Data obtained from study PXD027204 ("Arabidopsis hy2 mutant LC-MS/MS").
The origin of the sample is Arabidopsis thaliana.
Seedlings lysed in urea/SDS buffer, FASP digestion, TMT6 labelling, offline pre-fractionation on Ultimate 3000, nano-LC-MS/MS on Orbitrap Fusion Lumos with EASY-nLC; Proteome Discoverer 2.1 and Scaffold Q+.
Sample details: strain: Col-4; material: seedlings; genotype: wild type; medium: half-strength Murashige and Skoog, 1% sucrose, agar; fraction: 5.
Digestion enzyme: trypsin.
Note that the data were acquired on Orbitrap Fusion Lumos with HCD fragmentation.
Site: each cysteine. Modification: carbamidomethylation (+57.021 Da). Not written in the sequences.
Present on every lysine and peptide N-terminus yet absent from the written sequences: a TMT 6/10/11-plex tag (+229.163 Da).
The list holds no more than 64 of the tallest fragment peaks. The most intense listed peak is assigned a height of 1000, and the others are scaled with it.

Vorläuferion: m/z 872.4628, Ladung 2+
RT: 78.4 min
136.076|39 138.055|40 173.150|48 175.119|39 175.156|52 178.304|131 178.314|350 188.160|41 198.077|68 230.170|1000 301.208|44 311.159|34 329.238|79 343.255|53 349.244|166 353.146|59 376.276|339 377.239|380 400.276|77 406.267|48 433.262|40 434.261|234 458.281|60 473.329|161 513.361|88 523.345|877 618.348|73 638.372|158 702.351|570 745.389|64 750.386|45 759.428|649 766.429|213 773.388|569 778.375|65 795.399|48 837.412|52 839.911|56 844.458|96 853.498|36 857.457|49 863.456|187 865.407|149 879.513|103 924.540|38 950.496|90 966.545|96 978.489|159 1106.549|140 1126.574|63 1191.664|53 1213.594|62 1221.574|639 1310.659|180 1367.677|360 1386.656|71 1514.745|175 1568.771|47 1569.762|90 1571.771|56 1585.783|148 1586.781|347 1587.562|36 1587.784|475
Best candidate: FGPSCSIQDFK - secure
Calculated monoisotopic mass: 1742.9067 Da
Precursor error: +2.5 ppm
Cleavages seen: 9 of 10
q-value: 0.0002
Observed mass: 1742.911 Da
Order taken from the database: P3-S4
Marked peaks:
230.170 → tag ion
523.345 → y_2
1221.574 → b_9
377.239 → b_1
1367.677 → y_10
376.276 → y_1
434.261 → b_2
766.429 → y_4
863.456 → parent-18^2
1310.659 → y_9
349.244 → a_1
978.489 → b_7
638.372 → y_3
865.407 → b_6
1106.549 → b_8
879.513 → y_5
966.545 → y_6
950.496 → a_7
618.348 → b_4
778.375 → b_5
1126.574 → y_7
837.412 → a_6
406.267 → a_2